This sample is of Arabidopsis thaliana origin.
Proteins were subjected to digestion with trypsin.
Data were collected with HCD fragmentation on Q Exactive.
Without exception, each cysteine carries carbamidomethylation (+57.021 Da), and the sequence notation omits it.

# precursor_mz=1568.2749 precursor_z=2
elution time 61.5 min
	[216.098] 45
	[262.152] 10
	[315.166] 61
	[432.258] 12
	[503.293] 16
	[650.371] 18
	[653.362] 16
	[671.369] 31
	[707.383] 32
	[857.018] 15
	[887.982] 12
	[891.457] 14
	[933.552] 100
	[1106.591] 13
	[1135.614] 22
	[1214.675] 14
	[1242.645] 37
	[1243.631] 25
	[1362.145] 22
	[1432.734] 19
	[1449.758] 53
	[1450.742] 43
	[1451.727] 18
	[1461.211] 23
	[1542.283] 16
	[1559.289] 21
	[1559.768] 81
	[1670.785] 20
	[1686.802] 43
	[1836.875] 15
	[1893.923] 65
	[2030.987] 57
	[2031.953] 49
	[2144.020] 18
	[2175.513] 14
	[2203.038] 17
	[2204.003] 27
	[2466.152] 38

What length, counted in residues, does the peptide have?
Residues: 29.

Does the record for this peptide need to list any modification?
No reportable modification.

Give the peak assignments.
- y2 +SR, 262.152
- y4 +VA, 432.258
- y5 +A, 503.293
- y6 +F, 650.371
- y7 +G, 707.383
- y9 +LL, 933.552
- y11 +SD, 1135.614
- y13 +QW, 1449.758
- y17, 1836.875
- y18 +G, 1893.923
- y19 +H, 2030.987
- y20 +I, 2144.020
- b2 +SQ, 216.098
- b3 +V, 315.166
- b6 +VKE, 671.369
- b8 +GY, 891.457
- b11 +TIH, 1242.645
- b16, 1686.802
- b20, 2203.038
- y13-NH3, 1432.734
- y27-H2O^2+, 1451.727
- b6-H2O, 653.362
- precursor-H2O^2+, 1559.289
- precursor-NH3^2+, 1559.768

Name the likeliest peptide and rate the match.
SQVVKEGYTIHGNTGDQWSDLLGFAVASR
Probability correct: 99%

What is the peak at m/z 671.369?
m/z 671.369 = b6; the first 6 residues (SQVVKE), charge 1+.